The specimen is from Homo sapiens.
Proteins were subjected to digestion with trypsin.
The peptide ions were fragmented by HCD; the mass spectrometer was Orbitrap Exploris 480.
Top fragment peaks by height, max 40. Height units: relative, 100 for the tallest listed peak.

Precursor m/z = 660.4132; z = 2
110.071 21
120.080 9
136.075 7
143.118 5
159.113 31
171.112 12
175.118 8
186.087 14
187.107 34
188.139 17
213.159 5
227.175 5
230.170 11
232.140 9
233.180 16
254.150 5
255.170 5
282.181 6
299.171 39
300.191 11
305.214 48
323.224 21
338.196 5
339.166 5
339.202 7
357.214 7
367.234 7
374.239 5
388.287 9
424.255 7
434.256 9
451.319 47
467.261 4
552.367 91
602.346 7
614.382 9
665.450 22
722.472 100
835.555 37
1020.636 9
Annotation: 451.319 = y1 +K[+304.2071], 552.367 = y2 +T, 665.450 = y3 +I, 722.472 = y4 +G, 835.555 = y5 +L, 1020.636 = y7 +GQ, 187.107 = b2 +SV, 300.191 = b3 +L, 357.214 = b4 +G, 282.181 = b3-H2O, 339.202 = b4-H2O, 467.261 = b5-H2O, 159.113 = a2, 143.118 = int. LG-CO, 171.112 = int. LG, 186.087 = int. GQ, 213.159 = int. VL, 299.171 = int. LGQ, 305.214 = intact tag
What it could be:
1. SVLGQLGITK[+304.2071], probability 0.99
Modified residues: a TMTpro tag on K10
Matched intensity: 73%
Cleavages seen: 8 of 9
Source protein: Alpha-1-antitrypsin (SERPINA1, P01009)
Protein positions: 325-334
Species: Homo sapiens
Order not shown by the fragments: S1-V2